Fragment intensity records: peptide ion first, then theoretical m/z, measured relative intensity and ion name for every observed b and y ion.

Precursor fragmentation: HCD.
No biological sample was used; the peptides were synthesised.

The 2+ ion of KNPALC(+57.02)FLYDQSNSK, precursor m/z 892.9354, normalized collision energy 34
[147.113,333] y1
[234.145,454] y2
[243.145,515] b2
[348.188,333] y3
[411.235,91] b4
[421.188,545] y7++
[435.220,697] y4
[524.319,182] b5
[563.278,666] y5
[678.305,697] y6
[684.350,151] b6
[771.867,303] y13++
[831.418,91] b7
[841.369,999] y7
[944.502,91] b8
[954.453,606] y8
[1101.521,606] y9
[1107.566,91] b9
[1261.552,818] y10
[1374.636,484] y11
[1445.673,272] y12
[1542.726,666] y13

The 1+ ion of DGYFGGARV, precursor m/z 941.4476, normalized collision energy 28
[274.187,10] y2
[336.119,50] b3
[459.267,10] y5
[597.230,20] b6
[606.336,10] y6
[668.267,20] b7
[769.399,10] y7
[824.369,70] b8
[826.421,999] y8

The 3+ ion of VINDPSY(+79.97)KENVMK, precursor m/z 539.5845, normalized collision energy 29
[147.113,100] y1
[213.160,120] b2
[278.153,100] y2
[327.203,20] b3
[377.222,10] y3
[442.230,30] b4
[491.265,80] y4
[539.282,180] b5
[588.262,999] y9++
[620.307,30] y5
[645.775,130] y10++
[702.797,460] y11++
[748.402,20] y6
[759.339,200] y12++
[991.432,20] y7
[1078.464,40] y8
[1175.517,90] y9

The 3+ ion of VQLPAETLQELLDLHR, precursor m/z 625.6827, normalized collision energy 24
[175.119,30] y1
[228.134,509] b2
[312.178,30] y2
[341.218,200] b3
[425.262,20] y3
[512.283,40] y8++
[540.289,30] y4
[653.373,50] y5
[719.388,30] y12++
[739.398,20] b7
[766.457,40] y6
[767.915,999] y13++
[824.457,629] y14++
[888.486,30] y15++
[895.500,40] y7
[1023.558,50] y8
[1237.690,20] y10

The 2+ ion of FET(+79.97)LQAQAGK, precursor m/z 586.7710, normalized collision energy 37
[147.113,470] y1
[204.134,579] y2
[275.171,699] y3
[277.118,420] b2
[358.208,90] y7++
[403.230,310] y4
[458.132,180] b3
[474.267,999] y5
[602.326,619] y6
[715.410,509] y7
[896.424,40] y8

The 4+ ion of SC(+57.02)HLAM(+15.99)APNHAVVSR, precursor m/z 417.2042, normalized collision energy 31
[175.119,739] y1
[248.070,40] b2
[262.151,230] y2
[285.129,70] b5++
[293.831,40] y8+++
[334.696,480] y6++
[358.646,60] b6++
[361.219,589] y3
[385.129,519] b3
[391.717,190] y7++
[394.165,20] b7++
[440.243,789] y8++
[460.288,959] y4
[473.582,60] y13+++
[475.762,370] y9++
[498.213,240] b4
[526.926,50] y14+++
[531.325,999] y5
[549.280,130] y10++
[568.242,60] b10++
[569.250,460] b5
[584.798,90] y11++
[641.340,40] y12++
[668.384,410] y6
[716.285,120] b6
[782.427,200] y7
[787.323,70] b7
[879.480,230] y8
[950.517,50] y9

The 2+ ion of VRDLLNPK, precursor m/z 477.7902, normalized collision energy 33
[147.113,160] y1
[244.166,639] y2
[256.177,30] b2
[356.211,10] b6++
[358.208,50] y3
[371.204,70] b3
[484.288,120] b4
[584.377,20] y5
[597.372,330] b5
[699.404,50] y6
[711.415,999] b6

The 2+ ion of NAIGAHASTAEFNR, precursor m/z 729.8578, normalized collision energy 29
[175.119,120] y1
[186.087,599] b2
[289.162,30] y2
[299.171,380] b3
[356.193,200] b4
[427.230,120] b5
[436.230,170] y3
[516.747,739] y9++
[552.265,130] y10++
[564.289,270] b6
[565.273,100] y4
[580.776,699] y11++
[585.781,30] b12++
[635.326,210] b7
[636.310,160] y5
[637.318,939] y12++
[642.802,20] b13++
[672.836,230] y13++
[722.358,70] b8
[737.358,200] y6
[823.406,30] b9
[824.390,709] y7
[894.443,20] b10
[895.427,959] y8
[1023.485,80] b11
[1032.486,699] y9
[1103.523,210] y10
[1160.544,999] y11
[1273.628,140] y12
[1284.597,20] b13

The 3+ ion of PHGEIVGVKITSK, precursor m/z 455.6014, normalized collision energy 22
[147.113,80] y1
[234.145,20] y2
[235.119,380] b2
[288.689,20] y5++
[345.682,20] b7++
[366.734,80] y7++
[416.269,60] y8++
[421.183,60] b4
[448.277,80] y4
[472.811,30] y9++
[534.267,220] b5
[565.843,999] y11++
[576.372,80] y5
[609.846,80] b12++
[633.336,60] b6
[634.372,480] y12++
[690.357,110] b7
[732.461,220] y7
[789.425,70] b8
[831.530,30] y8

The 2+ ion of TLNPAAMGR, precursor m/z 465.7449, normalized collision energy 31
[175.119,40] y1
[215.139,320] b2
[232.140,60] y2
[301.658,260] y6++
[329.182,50] b3
[358.679,50] y7++
[363.181,60] y3
[434.218,130] y4
[505.255,130] y5
[602.308,999] y6
[716.351,619] y7

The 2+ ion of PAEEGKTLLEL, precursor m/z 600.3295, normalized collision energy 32
[132.102,315] y1
[169.097,999] b2
[261.145,171] y2
[298.140,500] b3
[357.177,39] b7++
[374.229,66] y3
[413.719,131] b8++
[427.182,329] b4
[470.261,118] b9++
[484.204,79] b5
[534.782,421] b10++
[588.360,39] y5
[612.299,289] b6
[713.346,171] b7
[716.455,66] y6
[773.477,289] y7
[826.430,394] b8
[902.519,237] y8
[939.515,526] b9
[1031.562,486] y9
[1068.557,184] b10
[1102.599,473] y10

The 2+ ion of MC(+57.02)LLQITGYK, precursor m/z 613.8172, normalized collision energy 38
[147.113,300] y1
[292.078,999] b2
[310.176,190] y2
[367.198,430] y3
[405.162,280] b3
[468.245,899] y4
[518.247,50] b4
[581.329,430] y5
[646.305,10] b5
[709.388,310] y6
[822.472,549] y7
[935.556,360] y8
[1095.587,110] y9